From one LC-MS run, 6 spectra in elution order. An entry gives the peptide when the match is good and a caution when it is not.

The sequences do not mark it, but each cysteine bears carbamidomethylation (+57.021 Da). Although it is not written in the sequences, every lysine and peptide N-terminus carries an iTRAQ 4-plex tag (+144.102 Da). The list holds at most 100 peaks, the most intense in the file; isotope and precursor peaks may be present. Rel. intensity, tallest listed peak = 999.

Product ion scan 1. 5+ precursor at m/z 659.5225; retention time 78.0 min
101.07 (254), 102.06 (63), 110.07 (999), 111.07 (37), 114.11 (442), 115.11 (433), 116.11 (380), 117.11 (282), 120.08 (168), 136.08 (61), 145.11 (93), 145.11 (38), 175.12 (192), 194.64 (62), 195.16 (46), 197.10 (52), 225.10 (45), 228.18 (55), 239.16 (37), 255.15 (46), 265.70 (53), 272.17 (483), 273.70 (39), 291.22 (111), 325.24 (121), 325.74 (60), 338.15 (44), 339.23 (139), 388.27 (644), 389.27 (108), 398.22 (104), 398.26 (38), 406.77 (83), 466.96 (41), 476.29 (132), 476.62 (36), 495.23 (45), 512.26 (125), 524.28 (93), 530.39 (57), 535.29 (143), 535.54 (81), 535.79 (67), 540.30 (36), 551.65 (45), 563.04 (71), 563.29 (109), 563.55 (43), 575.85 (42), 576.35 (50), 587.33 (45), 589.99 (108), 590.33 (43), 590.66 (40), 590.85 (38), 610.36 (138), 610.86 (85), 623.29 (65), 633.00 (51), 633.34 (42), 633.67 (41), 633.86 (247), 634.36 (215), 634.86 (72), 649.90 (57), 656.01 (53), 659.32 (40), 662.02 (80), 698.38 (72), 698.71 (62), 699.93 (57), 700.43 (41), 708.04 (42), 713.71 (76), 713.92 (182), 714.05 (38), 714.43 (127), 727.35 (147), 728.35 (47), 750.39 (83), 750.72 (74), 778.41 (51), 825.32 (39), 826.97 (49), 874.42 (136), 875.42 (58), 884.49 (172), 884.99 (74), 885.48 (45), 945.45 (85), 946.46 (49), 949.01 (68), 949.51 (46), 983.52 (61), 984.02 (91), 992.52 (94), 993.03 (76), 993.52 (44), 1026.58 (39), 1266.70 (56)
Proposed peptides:
1. KIFYGEKQPEDESHQAFSQNGS[Phospho]PR at M+2 [98%]
Bonds covered: 13 of 23
Labelled peaks: 175.12 [y1], 272.17 [y2], 825.32 [y7], 530.39 [b2], 265.70 [b2++], 339.23 [b3++], 1026.58 [b6], 649.90 [b7++], 713.92 [b8++], 476.29 [b8+++], 826.97 [b10++], 551.65 [b10+++], 884.49 [b11++], 589.99 [b11+++], 949.01 [b12++], 633.00 [b12+++], 992.52 [b13++], 662.02 [b13+++], 750.39 [b15+++], 255.15 [y2-NH3], 398.22 [y4-H3PO4], 512.26 [y5-H3PO4], 727.35 [y7-H3PO4], 874.42 [y8-H3PO4], 945.45 [y9-H3PO4], 983.52 [b13-H2O++], 984.02 [b13-NH3++], 197.10 [SH-CO internal], 225.10 [SH internal], 587.33 [GEKQ internal], 101.07 [imm Q], 102.06 [imm E], 110.07 [imm H], 120.08 [imm F], 136.08 [imm Y], 145.11 [whole tag], 114.11 [tag reporter], 115.11 [tag reporter], 116.11 [tag reporter], 117.11 [tag reporter], 111.07 [imm H isotope], 476.62 [b8+++ isotope], 590.33 [b11+++ isotope], 590.66 [b11+++ 2nd isotope], 633.34 [b12+++ isotope], 633.67 [b12+++ 2nd isotope], 714.43 [b8++ isotope], 728.35 [y7-H3PO4 isotope], 750.72 [b15+++ isotope], 875.42 [y8-H3PO4 isotope], 884.99 [b11++ isotope], 885.48 [b11++ 2nd isotope], 946.46 [y9-H3PO4 isotope], 949.51 [b12++ isotope], 993.03 [b13++ isotope], 993.52 [b13++ 2nd isotope]

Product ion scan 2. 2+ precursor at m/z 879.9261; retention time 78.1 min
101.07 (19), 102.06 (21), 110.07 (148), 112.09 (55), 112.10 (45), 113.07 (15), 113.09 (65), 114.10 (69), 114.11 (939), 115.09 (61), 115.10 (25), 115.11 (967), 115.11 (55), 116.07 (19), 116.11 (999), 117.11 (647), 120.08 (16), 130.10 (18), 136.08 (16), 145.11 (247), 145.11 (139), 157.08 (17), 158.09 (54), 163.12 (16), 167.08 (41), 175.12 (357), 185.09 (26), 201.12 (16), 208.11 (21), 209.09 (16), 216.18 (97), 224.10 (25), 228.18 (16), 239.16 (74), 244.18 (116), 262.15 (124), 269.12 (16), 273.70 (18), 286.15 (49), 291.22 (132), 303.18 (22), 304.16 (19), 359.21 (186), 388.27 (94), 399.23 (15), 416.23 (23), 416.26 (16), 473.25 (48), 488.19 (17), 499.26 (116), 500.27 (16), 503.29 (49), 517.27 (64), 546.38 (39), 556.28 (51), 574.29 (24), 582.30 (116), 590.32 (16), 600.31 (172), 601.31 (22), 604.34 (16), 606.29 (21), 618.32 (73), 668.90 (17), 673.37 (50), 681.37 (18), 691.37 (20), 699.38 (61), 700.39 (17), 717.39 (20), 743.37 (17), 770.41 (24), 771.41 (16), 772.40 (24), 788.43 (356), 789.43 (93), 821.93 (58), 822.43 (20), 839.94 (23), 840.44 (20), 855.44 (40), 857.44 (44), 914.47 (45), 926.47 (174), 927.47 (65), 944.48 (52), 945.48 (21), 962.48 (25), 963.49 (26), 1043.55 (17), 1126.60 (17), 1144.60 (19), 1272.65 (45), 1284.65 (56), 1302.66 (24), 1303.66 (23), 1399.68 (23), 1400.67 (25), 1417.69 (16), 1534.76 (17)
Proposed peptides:
1. VN[Deamidated]GT[Phospho]TVSSPSTSLQR [90%]
Bonds covered: 11 of 14
Labelled peaks: 175.12 [y1], 303.18 [y2], 416.26 [y3], 503.29 [y4], 604.34 [y5], 691.37 [y6], 788.43 [y7], 962.48 [y9], 244.18 [b1], 359.21 [b2], 416.23 [b3], 158.09 [y1-NH3], 286.15 [y2-NH3], 399.23 [y3-NH3], 673.37 [y6-H2O], 770.41 [y7-H2O], 771.41 [y7-NH3], 857.44 [y8-H2O], 944.48 [y9-H2O], 1043.55 [y10-H2O], 1144.60 [y11-H2O], 1302.66 [y13-H3PO4], 1417.69 [y14-H3PO4], 499.26 [b4-H3PO4], 600.31 [b5-H3PO4], 699.38 [b6-H3PO4], 216.18 [a1], 167.08 [SP-H2O internal], 185.09 [SP internal], 201.12 [TV internal], 101.07 [imm Q], 112.09 [imm R-NH3], 145.11 [whole tag], 114.11 [tag reporter], 115.11 [tag reporter], 115.11 [tag reporter], 116.11 [tag reporter], 117.11 [tag reporter], 500.27 [b4-H3PO4 isotope], 601.31 [b5-H3PO4 isotope], 700.39 [b6-H3PO4 isotope], 789.43 [y7 isotope], 945.48 [y9-H2O isotope], 963.49 [y9 isotope], 1303.66 [y13-H3PO4 isotope]

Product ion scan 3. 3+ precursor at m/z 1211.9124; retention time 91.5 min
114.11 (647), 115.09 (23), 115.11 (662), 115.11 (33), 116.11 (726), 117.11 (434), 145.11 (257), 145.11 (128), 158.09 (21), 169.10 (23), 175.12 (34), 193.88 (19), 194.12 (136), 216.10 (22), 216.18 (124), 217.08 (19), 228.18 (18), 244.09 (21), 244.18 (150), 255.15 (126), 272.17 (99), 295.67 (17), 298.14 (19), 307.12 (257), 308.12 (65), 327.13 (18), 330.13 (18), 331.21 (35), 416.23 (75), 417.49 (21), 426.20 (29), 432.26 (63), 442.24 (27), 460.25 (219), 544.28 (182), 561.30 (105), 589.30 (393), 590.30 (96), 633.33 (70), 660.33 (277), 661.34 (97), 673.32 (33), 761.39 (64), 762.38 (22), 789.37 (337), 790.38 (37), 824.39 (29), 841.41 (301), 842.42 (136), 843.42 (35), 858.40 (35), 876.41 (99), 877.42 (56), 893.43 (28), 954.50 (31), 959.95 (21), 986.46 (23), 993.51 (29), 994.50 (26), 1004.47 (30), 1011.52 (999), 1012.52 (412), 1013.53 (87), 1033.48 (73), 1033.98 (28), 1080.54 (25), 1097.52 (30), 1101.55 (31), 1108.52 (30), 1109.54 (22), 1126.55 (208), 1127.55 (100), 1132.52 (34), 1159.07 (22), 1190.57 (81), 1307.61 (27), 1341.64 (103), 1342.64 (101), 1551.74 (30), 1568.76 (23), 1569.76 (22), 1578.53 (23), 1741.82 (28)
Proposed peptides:
1. VSEEAESQQWDTSKGDQVSQN[Deamidated]GLPAEQGSPR [90%]
Bonds covered: 22 of 30
Labelled peaks: 175.12 [y1], 272.17 [y2], 416.23 [y4], 544.28 [y5], 673.32 [y6], 841.41 [y8], 954.50 [y9], 1011.52 [y10], 1126.55 [y11], 1341.64 [y13], 1568.76 [y15], 244.18 [b1], 331.21 [b2], 460.25 [b3], 589.30 [b4], 660.33 [b5], 789.37 [b6], 876.41 [b7], 1004.47 [b8], 1132.52 [b9], 1033.48 [b16++], 1097.52 [b17++], 1190.57 [b19++], 158.09 [y1-NH3], 255.15 [y2-NH3], 824.39 [y8-NH3], 993.51 [y10-H2O], 1551.74 [y15-NH3], 442.24 [b3-H2O], 858.40 [b7-H2O], 986.46 [b8-H2O], 216.18 [a1], 432.26 [a3], 561.30 [a4], 169.10 [PA internal], 216.10 [SQ internal], 217.08 [SE internal], 244.09 [DQ internal], 298.14 [PAE internal], 330.13 [EEA internal], 426.20 [PAEQ internal], 145.11 [whole tag], 114.11 [tag reporter], 115.11 [tag reporter], 115.11 [tag reporter], 116.11 [tag reporter], 117.11 [tag reporter], 590.30 [b4 isotope], 661.34 [b5 isotope], 790.38 [b6 isotope], 842.42 [y8 isotope], 843.42 [y8 2nd isotope], 877.42 [b7 isotope], 994.50 [y10-H2O isotope], 1012.52 [y10 isotope], 1013.53 [y10 2nd isotope], 1033.98 [b16++ isotope], 1127.55 [y11 isotope], 1342.64 [y13 isotope], 1569.76 [y15 isotope]

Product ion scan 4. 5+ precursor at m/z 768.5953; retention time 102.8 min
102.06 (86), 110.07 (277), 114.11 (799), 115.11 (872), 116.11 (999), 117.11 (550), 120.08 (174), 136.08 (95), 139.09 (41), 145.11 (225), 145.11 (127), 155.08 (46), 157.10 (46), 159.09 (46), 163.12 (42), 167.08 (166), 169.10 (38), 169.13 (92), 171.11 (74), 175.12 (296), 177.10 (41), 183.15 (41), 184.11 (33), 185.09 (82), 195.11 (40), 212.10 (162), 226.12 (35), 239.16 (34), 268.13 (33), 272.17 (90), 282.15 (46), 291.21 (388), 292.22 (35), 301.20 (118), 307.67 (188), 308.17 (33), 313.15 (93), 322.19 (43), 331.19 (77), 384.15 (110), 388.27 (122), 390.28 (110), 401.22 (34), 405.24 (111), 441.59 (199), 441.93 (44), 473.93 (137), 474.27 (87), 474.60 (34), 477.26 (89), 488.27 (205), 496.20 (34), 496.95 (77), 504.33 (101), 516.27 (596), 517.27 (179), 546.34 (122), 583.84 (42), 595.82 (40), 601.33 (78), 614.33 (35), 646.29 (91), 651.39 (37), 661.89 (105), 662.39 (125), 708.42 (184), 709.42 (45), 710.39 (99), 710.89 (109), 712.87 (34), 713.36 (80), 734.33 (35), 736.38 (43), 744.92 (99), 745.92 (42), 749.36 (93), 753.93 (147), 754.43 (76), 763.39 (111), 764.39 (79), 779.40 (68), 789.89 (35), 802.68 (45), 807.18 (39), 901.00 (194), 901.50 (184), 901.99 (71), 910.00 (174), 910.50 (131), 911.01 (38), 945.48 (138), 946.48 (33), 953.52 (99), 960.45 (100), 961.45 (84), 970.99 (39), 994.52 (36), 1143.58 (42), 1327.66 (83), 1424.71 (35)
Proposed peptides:
1. WGQPPS[Phospho]PTPVPRPPDADPNTPSPKPLEGRPER at M+1 [60%]
2. WGQPPSPT[Phospho]PVPRPPDADPNTPSPKPLEGRPER at M+1 [15%]
3. WGQPPSPTPVPRPPDADPNTPS[Phospho]PKPLEGRPER at M+1 [10%]
4. anything else [15%]
Labelled peaks (top candidate): 175.12 [y1], 401.22 [y3], 307.67 [y5++], 953.52 [y8], 477.26 [y8++], 661.89 [y10++], 441.59 [y10+++], 753.93 [y12++], 910.00 [y15++], 331.19 [b1], 516.27 [b3], 744.92 [y12-H2O++], 901.00 [y15-H2O++], 994.52 [y17-NH3++], 779.40 [b6-H3PO4], 488.27 [a3], 282.15 [PSP internal], 313.15 [PNT internal], 496.20 [PPDAD internal], 651.39 [PSPKP internal], 102.06 [imm E], 159.09 [imm W], 145.11 [whole tag], 114.11 [tag reporter], 115.11 [tag reporter], 116.11 [tag reporter], 117.11 [tag reporter], 308.17 [y5++ isotope], 441.93 [y10+++ isotope], 517.27 [b3 isotope], 662.39 [y10++ isotope], 754.43 [y12++ isotope], 901.50 [y15-H2O++ isotope], 901.99 [y15-H2O++ 2nd isotope], 910.50 [y15++ isotope], 911.01 [y15++ 2nd isotope]

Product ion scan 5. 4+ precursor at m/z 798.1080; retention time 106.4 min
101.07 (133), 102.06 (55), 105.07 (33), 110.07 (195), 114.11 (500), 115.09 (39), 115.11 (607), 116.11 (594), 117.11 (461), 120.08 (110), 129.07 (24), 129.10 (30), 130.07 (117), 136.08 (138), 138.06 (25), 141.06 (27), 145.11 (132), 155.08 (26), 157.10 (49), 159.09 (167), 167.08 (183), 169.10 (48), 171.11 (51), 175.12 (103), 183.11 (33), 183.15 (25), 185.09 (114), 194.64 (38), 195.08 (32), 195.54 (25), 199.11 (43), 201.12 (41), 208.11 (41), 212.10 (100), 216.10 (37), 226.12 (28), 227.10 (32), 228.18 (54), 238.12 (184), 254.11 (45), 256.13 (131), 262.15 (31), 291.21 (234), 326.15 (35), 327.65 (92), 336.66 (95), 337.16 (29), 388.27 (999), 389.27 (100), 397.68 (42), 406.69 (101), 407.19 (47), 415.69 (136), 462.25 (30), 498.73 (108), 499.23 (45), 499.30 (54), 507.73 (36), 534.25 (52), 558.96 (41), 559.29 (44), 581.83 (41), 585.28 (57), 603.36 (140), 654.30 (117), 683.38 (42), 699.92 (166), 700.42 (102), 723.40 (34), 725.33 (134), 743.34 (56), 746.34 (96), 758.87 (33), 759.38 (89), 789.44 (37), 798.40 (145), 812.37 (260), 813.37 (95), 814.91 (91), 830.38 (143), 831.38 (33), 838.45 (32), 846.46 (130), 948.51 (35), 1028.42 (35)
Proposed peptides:
1. SHSESASPS[Phospho]ALSSSPNNLS[Phospho]PTGWSQPK at M+1 [25%]
2. SHSESASPS[Phospho]ALSSS[Phospho]PNNLSPTGWSQPK at M+1 [20%]
3. SHSESAS[Phospho]PSALSSSPNNLS[Phospho]PTGWSQPK at M+1 [5%]
4. SHSESAS[Phospho]PSALSSS[Phospho]PNNLSPTGWSQPK at M+1 [5%]
5. anything else [45%]
Labelled peaks (top candidate): 291.21 [y1], 388.27 [y2], 194.64 [y2++], 603.36 [y4], 789.44 [y5], 846.46 [y6], 585.28 [b4], 336.66 [b5++], 743.34 [b6], 830.38 [b7], 415.69 [b7++], 499.30 [y3-NH3], 654.30 [b5-H2O], 327.65 [b5-H2O++], 725.33 [b6-H2O], 812.37 [b7-H2O], 406.69 [b7-H2O++], 498.73 [b9-H3PO4++], 534.25 [b10-H3PO4++], 157.10 [SP-CO internal], 167.08 [SP-H2O internal], 171.11 [PT-CO internal], 183.11 [LS-H2O internal], 185.09 [SP internal], 199.11 [PT internal], 201.12 [LS internal], 212.10 [PN internal], 216.10 [SQ internal], 226.12 [QP internal], 238.12 [ASP-H2O internal], 256.13 [ASP internal], 326.15 [PNN internal], 499.23 [WSQP internal], 101.07 [imm Q], 102.06 [imm E], 110.07 [imm H], 159.09 [imm W], 145.11 [whole tag], 114.11 [tag reporter], 115.11 [tag reporter], 116.11 [tag reporter], 117.11 [tag reporter], 337.16 [b5++ isotope], 389.27 [y2 isotope], 407.19 [b7-H2O++ isotope], 813.37 [b7-H2O isotope], 831.38 [b7 isotope]

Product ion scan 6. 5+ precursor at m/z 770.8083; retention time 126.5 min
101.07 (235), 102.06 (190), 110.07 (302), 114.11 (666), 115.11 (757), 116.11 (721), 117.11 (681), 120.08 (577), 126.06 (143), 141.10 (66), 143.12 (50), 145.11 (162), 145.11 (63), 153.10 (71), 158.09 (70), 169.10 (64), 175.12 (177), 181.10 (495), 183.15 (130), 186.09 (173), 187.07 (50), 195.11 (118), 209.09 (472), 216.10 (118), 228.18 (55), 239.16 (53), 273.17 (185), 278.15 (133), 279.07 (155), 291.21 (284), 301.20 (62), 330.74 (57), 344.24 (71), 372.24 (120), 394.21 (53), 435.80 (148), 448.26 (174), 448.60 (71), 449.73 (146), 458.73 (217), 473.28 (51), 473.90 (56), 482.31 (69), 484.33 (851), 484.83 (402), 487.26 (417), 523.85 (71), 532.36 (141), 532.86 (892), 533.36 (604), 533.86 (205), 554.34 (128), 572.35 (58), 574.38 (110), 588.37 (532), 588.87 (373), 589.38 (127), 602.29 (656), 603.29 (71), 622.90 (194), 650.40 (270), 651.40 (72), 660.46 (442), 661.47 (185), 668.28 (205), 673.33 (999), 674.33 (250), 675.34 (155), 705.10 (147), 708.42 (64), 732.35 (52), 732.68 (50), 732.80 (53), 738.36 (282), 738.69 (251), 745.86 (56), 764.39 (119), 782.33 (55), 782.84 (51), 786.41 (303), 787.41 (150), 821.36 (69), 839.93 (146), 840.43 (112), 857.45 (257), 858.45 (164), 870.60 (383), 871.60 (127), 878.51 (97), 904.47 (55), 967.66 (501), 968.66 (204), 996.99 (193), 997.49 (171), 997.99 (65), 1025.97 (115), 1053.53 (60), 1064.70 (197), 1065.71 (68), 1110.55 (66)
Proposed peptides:
1. GAVDDAIAFGEKTDQEGLNASQPT[Phospho]PPPLPKK at M+2 [99%]
Bonds covered: 17 of 30
Labelled peaks: 291.21 [y1], 660.46 [y3], 330.74 [y3++], 870.60 [y5], 435.80 [y5++], 967.66 [y6], 484.33 [y6++], 1064.70 [y7], 532.86 [y7++], 448.26 [y9+++], 273.17 [b2], 372.24 [b3], 487.26 [b4], 602.29 [b5], 673.33 [b6], 786.41 [b7], 857.45 [b8], 839.93 [b14++], 996.99 [b17++], 1053.53 [b18++], 1110.55 [b19++], 574.38 [y8-H3PO4++], 622.90 [y9-H3PO4++], 344.24 [a3], 158.09 [NA-CO internal], 186.09 [NA internal], 187.07 [DA internal], 195.11 [PP internal], 216.10 [SQ internal], 279.07 [PT[Phospho] internal], 101.07 [imm Q], 102.06 [imm E], 120.08 [imm F], 145.11 [whole tag], 114.11 [tag reporter], 115.11 [tag reporter], 116.11 [tag reporter], 117.11 [tag reporter], 448.60 [y9+++ isotope], 484.83 [y6++ isotope], 533.36 [y7++ isotope], 533.86 [y7++ 2nd isotope], 603.29 [b5 isotope], 661.47 [y3 isotope], 674.33 [b6 isotope], 787.41 [b7 isotope], 840.43 [b14++ isotope], 858.45 [b8 isotope], 871.60 [y5 isotope], 968.66 [y6 isotope], 997.49 [b17++ isotope], 997.99 [b17++ 2nd isotope], 1065.71 [y7 isotope]

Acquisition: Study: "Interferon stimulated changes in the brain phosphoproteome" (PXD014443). In terms of species, the sample is from Mus musculus. Digestion protease: trypsin. Tandem mass spectra were obtained on Q Exactive.